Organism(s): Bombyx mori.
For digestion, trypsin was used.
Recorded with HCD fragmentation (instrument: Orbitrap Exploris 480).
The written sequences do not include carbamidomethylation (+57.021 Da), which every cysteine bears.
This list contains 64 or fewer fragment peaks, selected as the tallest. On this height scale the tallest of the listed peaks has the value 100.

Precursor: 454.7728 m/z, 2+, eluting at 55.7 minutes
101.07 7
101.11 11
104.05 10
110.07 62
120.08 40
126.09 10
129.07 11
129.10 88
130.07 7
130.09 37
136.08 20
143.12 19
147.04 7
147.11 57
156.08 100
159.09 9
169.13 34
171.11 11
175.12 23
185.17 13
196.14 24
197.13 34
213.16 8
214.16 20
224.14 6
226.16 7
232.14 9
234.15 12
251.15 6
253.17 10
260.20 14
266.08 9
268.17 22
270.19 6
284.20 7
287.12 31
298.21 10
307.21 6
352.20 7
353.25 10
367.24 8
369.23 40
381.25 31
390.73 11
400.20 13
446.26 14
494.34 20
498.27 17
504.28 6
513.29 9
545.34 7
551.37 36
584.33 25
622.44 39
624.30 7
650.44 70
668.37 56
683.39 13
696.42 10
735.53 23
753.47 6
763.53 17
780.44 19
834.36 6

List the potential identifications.
KPVALLMH
Est. probability: 99%

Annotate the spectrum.
| m/z | ion |
|---|---|
| 101.11 | a1 |
| 104.05 | immonium M |
| 110.07 | immonium H |
| 156.08 | y1 |
| 226.16 | b2 |
| 268.17 | internal PVA |
| 284.20 | internal VAL |
| 287.12 | y2 |
| 298.21 | internal ALL |
| 307.21 | b3-18 |
| 381.25 | internal PVAL |
| 390.73 | y7^2 |
| 400.20 | y3 |
| 446.26 | p-17^2 |
| 494.34 | internal PVALL |
| 513.29 | y4 |
| 584.33 | y5 |
| 622.44 | b6 |
| 683.39 | y6 |
| 753.47 | b7 |
| 780.44 | y7 |

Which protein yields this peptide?
Egg-specific protein (693022, Q17219), residues 233 to 240.

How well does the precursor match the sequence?
Computed m/z 454.7729, giving -0.3 ppm error.

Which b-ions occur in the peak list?
b2, b6 and b7.

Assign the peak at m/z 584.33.
m/z 584.33: y5, the last 5 residues (ALLMH), charge 1+.